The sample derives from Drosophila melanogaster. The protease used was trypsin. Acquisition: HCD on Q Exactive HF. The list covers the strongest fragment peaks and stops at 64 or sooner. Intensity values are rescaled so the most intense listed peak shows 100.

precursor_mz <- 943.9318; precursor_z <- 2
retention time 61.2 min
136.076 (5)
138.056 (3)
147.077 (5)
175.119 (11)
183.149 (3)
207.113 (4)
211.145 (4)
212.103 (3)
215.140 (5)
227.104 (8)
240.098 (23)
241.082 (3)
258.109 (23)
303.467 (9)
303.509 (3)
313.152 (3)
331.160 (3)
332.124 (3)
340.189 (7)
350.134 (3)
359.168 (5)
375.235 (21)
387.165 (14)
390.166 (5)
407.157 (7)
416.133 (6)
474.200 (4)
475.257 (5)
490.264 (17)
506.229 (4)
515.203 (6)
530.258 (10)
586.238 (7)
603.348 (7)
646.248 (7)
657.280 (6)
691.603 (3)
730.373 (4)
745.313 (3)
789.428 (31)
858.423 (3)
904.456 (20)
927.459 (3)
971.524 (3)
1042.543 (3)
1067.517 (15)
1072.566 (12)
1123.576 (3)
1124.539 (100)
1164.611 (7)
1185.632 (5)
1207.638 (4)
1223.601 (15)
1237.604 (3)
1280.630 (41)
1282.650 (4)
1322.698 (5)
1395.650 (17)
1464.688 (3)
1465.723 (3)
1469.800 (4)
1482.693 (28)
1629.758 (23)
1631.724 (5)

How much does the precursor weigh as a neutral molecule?
Take the m/z, subtract 1.00728, multiply what remains by 2, and you get 1885.849 Da.

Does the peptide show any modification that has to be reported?
The answer is no.

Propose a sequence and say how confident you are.
EQFSDGVGYDWIDSIR, almost certain

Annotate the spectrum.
[(136.076, "Y immonium"), (175.119, "y1"), (240.098, "b2-H2O"), (241.082, "b2-NH3"), (258.109, "b2"), (332.124, "internal FSD-H2O"), (350.134, "internal FSD"), (375.235, "y3"), (387.165, "b3-H2O"), (407.157, "internal FSDG"), (474.200, "b4-H2O"), (490.264, "y4"), (603.348, "y5"), (646.248, "b6-H2O"), (745.313, "b7-H2O"), (789.428, "y6"), (904.456, "y7"), (1067.517, "y8"), (1124.539, "y9"), (1223.601, "y10"), (1280.630, "y11"), (1395.650, "y12"), (1464.688, "y13-H2O"), (1482.693, "y13"), (1629.758, "y14")]

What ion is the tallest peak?
You are looking at y9 at m/z 1124.539, which corresponds to the last 9 residues (GYDWIDSIR), charge 1+.